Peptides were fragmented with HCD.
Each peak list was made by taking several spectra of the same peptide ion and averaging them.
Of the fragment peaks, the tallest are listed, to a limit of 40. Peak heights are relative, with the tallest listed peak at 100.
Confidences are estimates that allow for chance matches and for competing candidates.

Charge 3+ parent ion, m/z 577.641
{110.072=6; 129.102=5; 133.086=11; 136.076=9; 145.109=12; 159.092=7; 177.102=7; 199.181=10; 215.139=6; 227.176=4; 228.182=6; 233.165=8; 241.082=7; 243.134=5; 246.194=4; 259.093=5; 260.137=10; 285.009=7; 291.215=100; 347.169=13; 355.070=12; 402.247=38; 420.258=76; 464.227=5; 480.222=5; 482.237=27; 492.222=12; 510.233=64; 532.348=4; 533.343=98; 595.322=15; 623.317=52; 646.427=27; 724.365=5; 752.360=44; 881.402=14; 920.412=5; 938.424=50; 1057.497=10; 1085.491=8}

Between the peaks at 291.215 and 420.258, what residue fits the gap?
The spacing of 129.043 matches glutamate (E), whose residue mass is 129.043.

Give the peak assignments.
y1 +K[+144.1021]: 291.215
y2 +E: 420.258
y3 +L: 533.343
y4 +I: 646.427
b1 +[+144.1021]-D: 260.137
b2 +S: 347.169
b3 +Y: 510.233
b4 +L: 623.317
b5 +E: 752.360
b6 +E: 881.402
b7 +G: 938.424
b8 +F: 1085.491
y2-18: 402.247
b3-18: 492.222
b7-18: 920.412
a3: 482.237
a4: 595.322
a5: 724.365
a8: 1057.497
internal-IL-28: 199.181
internal-LE-28: 215.139
internal-IL: 227.176
internal-EE-18: 241.082
internal-LE: 243.134
internal-EE: 259.093
imm. Y: 136.076
cleaved tag: 145.109

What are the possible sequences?
[+144.1021]-DSYLEEGFILEK[+144.1021]
Reliability: almost certain, 99%